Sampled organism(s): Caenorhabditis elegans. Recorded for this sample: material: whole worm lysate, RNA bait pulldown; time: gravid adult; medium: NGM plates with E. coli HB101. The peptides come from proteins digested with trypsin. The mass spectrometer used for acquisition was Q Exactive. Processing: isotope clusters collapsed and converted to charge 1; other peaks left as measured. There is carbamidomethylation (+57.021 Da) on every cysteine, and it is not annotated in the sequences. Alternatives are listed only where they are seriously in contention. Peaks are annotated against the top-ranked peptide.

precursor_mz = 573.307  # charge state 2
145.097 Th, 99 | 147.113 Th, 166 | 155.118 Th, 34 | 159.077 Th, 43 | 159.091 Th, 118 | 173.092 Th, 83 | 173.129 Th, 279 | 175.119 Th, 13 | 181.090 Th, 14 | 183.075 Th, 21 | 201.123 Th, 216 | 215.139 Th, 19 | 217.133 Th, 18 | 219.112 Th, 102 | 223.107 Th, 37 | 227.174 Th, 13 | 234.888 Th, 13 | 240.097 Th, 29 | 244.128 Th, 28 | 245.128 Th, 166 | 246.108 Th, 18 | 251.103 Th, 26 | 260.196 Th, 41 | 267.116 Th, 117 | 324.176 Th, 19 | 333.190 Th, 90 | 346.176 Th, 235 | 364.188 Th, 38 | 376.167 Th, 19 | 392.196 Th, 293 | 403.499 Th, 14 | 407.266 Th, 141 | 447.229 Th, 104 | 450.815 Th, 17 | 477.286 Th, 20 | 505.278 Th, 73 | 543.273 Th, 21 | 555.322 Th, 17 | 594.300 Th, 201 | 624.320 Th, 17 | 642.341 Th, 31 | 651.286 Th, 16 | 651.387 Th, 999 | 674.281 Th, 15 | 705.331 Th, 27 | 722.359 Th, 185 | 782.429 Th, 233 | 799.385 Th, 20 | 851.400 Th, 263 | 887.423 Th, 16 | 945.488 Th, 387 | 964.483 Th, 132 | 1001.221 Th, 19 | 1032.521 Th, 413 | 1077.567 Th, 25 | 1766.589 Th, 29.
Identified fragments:
147.113  y1 +K
260.196  y2 +I
407.266  y3 +F
651.387  y5 +PF
782.429  y6 +M
945.488  y7 +Y
1032.521  y8 +S
201.123  b2 +LS
364.188  b3 +Y
346.176  b3-H2O
173.129  a2
217.133  PF-CO internal
223.107  SY-CO internal
245.128  PF internal
251.103  SY internal
376.167  MPF internal
392.196  PFF internal
505.278  PFFI internal
Best candidate: LSYMPFFIK - near certain
Modifications: none
Share of listed intensity explained: 65%
Taxon: Caenorhabditis elegans
Precursor neutral mass: 1144.599 Da